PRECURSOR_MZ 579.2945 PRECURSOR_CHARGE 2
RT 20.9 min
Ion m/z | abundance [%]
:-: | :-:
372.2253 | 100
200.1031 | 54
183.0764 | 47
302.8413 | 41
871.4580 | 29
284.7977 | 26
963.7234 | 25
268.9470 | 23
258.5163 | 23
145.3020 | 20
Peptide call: AQSPTAETPAGK
Match confidence: 85%
Next best: other [15%]
Chemical formula: C48H80N14O19 | Error: +1.8 ppm | Share of listed intensity explained: 59% | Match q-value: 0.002 | Residues whose order the peaks leave open: A1-Q2, P4-T8, P9-K12
Fragment ions: 372.2253 -> y(4), 200.1031 -> b(2), 183.0764 -> b(2)-NH3, 871.4580 -> y(9)

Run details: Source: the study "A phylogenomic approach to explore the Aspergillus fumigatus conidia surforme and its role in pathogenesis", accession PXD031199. Experimental condition: material: conidial surface peptides (trypsin shaving); medium: potato dextrose agar. Proteolysis: trypsin. Instrument for these spectra: Q Exactive HF.